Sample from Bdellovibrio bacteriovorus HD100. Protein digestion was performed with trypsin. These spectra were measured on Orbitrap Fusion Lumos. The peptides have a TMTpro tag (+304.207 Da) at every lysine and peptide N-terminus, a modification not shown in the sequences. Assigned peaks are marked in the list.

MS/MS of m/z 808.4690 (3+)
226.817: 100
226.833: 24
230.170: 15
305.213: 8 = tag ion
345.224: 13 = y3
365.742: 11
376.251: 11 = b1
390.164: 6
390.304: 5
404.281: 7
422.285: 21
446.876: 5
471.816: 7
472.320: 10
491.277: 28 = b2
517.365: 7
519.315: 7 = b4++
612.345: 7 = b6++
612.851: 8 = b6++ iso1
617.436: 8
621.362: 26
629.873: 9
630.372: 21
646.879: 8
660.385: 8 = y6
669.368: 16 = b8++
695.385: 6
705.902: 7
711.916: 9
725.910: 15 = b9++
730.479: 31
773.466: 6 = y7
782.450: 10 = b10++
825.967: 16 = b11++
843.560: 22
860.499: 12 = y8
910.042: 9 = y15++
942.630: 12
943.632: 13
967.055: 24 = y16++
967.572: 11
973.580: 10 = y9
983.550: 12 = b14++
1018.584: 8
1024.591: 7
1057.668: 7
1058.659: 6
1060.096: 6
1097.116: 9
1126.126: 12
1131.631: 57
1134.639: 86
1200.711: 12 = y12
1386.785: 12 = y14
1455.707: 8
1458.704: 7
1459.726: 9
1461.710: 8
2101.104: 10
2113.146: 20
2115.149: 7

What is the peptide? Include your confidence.
ADNKGEGGILSLMALAVR
Match confidence: 0.99

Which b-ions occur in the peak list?
b1, b2, b4, b6, b8, b9, b10, b11 and b14.

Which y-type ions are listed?
y3, y6, y7, y8, y9, y12, y14, y15 and y16.

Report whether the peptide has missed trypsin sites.
The number of missed sites is 1: after K4.

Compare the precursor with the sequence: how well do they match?
The theoretical m/z is 808.4694, which gives an error of -0.5 ppm.